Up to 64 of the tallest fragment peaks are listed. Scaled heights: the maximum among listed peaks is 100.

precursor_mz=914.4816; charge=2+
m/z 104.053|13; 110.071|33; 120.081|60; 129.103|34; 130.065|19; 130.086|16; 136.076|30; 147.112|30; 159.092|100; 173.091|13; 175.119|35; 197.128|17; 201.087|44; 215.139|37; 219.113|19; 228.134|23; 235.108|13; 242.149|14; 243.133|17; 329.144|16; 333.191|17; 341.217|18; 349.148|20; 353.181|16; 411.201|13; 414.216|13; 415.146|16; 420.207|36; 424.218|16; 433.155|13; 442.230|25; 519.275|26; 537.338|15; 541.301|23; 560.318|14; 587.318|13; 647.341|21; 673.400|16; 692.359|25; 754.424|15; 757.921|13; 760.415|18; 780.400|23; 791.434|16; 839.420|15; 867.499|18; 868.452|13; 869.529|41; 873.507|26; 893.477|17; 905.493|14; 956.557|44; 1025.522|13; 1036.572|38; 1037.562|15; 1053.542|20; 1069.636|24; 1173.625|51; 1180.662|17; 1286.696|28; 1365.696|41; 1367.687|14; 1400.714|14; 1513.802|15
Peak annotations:
* 147.112 = y1
* 333.191 = y2
* 560.318 = y4
* 673.400 = y5
* 869.529 = y7
* 956.557 = y8
* 1069.636 = y9
* 243.133 = b2
* 129.103 = y1-H2O
* 130.086 = y1-NH3
* 1180.662 = y10-H2O
* 411.201 = b3-H2O
* 215.139 = a2
* 341.217 = int(LNL)
* 537.338 = int(PVLNL)
* 159.092 = imm. W
Ranking: {"EIWSNELSPVLNLWK": "probable, 90%"}
Monoisotopic mass: 1826.9567 Da
Precursor error: -4.4 ppm
Matched intensity: 30%
Backbone bonds with an ion: 8 of 14
Source protein: Cytoplasmic dynein 2 heavy chain 1 (DYNC2H1, Q8NCM8)
Protein's organism: Homo sapiens
Observed mass: 1826.949 Da
Another precursor seems to contribute: EAIGAVIHYLLQVGSEK, charge 2, m/z 914.01; its peaks: b2 201.087, y4 420.207, b5 442.230, y5 519.275, y7 760.415, b8 791.434, y8 873.507, y9 1036.572, y10 1173.625

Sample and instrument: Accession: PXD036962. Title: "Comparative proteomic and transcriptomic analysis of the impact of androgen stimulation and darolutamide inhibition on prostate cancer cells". Material from Homo sapiens was analysed. Digested with trypsin. MS/MS on Q Exactive Plus, fragmentation by HCD.